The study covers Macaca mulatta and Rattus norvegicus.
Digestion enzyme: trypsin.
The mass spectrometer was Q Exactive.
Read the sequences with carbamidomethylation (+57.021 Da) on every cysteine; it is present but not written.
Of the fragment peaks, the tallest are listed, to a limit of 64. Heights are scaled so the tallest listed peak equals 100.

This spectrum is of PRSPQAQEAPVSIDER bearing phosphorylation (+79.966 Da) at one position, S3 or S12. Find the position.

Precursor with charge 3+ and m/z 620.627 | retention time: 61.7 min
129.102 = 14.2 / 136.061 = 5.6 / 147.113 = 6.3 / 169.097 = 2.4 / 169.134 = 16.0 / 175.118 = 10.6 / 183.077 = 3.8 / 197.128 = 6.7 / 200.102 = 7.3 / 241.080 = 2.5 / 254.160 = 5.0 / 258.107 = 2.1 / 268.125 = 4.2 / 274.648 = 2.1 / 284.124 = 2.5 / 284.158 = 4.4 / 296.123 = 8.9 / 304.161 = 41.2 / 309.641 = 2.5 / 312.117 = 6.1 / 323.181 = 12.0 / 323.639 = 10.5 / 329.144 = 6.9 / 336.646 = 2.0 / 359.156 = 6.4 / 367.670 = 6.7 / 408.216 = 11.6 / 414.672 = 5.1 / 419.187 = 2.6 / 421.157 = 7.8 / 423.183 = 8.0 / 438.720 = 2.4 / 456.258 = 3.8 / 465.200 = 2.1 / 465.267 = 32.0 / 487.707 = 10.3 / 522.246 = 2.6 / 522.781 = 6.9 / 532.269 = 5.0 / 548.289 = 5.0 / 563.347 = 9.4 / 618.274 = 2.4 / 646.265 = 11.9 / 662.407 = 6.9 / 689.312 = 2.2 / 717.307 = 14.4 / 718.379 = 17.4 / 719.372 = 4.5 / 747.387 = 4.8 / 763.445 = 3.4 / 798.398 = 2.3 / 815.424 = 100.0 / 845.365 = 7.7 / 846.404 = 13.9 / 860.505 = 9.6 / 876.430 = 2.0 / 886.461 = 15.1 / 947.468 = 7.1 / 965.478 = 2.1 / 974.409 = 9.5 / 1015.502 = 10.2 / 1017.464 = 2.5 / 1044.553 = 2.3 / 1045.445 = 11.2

The modification must be on S3, not on S12, to fit y6 at 718.379, y7 at 815.424 and y8 at 886.461. PRS(ph)PQAQEAPVSIDER, with S3 as the site.

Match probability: 0.99
Identified fragments:
175.118  y1
304.161  y2
419.187  y3
532.269  y4
718.379  y6
815.424  y7
408.216  y7²⁺
886.461  y8
1015.502  y9
254.160  b2
421.157  b3
646.265  b5
323.639  b5²⁺
717.307  b6
359.156  b6²⁺
845.365  b7
423.183  b7²⁺
974.409  b8
487.707  b8²⁺
1045.445  b9
798.398  y7-NH3
323.181  b3-H3PO4
548.289  b5-H3PO4
274.648  b5-H3PO4²⁺
747.387  b7-H3PO4
414.672  b7-NH3²⁺
876.430  b8-H3PO4
438.720  b8-H3PO4²⁺
947.468  b9-H3PO4
618.274  a5
689.312  a6
169.097  int AP
169.134  int PV-CO
197.128  int PV
200.102  int QA
258.107  int QE
284.158  int PVS
329.144  int AQE